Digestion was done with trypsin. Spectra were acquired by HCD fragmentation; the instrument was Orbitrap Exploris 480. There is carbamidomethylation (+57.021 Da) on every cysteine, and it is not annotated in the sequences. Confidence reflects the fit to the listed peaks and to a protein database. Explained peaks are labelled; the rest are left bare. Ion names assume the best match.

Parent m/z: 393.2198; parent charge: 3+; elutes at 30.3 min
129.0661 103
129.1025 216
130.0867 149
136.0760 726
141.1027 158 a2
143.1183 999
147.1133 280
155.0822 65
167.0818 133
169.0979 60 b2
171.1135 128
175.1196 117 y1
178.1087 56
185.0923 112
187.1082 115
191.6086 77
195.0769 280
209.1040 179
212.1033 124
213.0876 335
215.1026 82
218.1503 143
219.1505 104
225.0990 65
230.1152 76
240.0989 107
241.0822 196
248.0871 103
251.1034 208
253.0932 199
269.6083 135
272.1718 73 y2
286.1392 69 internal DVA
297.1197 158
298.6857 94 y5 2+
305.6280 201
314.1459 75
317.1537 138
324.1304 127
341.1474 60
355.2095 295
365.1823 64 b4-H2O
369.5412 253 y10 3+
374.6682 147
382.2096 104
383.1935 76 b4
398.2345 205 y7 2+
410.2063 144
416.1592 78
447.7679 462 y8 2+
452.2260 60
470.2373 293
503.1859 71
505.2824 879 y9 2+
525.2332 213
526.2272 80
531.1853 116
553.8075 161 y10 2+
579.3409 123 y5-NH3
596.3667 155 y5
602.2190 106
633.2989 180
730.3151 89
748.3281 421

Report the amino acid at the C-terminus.
R, arginine.

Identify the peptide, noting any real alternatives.
APDVAQPARPR 0.99